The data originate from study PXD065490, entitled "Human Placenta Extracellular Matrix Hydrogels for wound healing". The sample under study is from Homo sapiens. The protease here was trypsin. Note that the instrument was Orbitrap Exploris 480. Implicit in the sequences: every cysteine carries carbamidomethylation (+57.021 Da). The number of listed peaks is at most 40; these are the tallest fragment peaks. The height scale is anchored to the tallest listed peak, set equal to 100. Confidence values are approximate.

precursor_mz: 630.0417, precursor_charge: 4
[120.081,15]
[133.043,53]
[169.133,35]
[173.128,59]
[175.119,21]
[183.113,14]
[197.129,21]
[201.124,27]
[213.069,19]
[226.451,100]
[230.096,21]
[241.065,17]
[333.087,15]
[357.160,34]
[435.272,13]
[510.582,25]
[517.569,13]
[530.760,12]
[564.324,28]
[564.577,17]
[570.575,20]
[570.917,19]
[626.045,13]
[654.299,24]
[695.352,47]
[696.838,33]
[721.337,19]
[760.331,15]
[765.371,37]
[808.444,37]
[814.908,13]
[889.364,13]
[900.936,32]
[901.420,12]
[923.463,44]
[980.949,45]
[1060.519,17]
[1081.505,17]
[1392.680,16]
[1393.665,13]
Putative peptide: CPVTVCGDVHGQFHDLMELFR
Est. probability: 0.99
Other candidates: n/a
PTMs: only the fixed ones | Chemical formula: C109H165N31O32S3 | Theoretical neutral mass: 2516.1399 Da | Matched intensity: 74% | Bonds covered: 13 of 20 | Order taken from the database: C1-V3, T4-V5, G7-D8, G11-F13, L19-F20
Identified fragments:
120.081: F immonium
133.043: a1
169.133: internal PV-CO
173.128: internal VT-CO
175.119: y1
183.113: internal VT-H2O
197.129: internal PV
201.124: internal VT
230.096: a2
333.087: internal CGD
357.160: b3
435.272: y3
510.582: y12 3+
530.760: y8 2+
564.324: y4
570.575: b15 3+
654.299: y16 3+
695.352: y5
696.838: y11 2+
765.371: y12 2+
808.444: y6
814.908: y13 2+
889.364: b8
900.936: y15 2+
923.463: y7
980.949: y16 2+
1060.519: y8
1392.680: y11